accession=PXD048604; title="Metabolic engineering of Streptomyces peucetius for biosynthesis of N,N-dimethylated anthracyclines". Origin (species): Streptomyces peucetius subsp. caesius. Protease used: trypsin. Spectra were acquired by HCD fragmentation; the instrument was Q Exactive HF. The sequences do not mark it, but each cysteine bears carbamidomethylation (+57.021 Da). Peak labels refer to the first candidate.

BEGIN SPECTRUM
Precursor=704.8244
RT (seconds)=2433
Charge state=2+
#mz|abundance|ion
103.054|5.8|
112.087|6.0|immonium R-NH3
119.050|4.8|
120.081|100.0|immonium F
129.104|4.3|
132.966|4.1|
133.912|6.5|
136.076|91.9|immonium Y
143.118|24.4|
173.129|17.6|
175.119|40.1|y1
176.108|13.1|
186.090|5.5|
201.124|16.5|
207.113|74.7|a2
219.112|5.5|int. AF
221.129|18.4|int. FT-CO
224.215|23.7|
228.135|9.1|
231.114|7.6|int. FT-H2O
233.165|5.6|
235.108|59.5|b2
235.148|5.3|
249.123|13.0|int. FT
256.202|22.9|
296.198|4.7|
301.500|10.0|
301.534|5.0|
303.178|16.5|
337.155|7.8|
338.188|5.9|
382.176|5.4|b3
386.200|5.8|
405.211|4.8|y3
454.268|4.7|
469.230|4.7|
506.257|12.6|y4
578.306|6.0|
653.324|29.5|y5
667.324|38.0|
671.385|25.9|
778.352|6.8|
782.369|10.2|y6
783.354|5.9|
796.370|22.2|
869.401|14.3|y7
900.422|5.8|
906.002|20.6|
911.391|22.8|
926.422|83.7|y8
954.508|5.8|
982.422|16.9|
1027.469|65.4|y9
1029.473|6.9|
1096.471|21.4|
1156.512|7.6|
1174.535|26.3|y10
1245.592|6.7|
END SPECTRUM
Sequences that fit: {"YAFTGSEFTTER": "99%"}
Modified residues: none
Theoretical neutral mass: 1407.6307 Da
Error: +2.5 ppm
Explained intensity: 60%
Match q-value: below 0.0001
From protein: TerD family protein (OGH68_24290, A0ABY6IBB1)
Organism: Streptomyces peucetius
Observed mass: 1407.634 Da
Residues whose order the peaks leave open: Y1-A2, T10-E11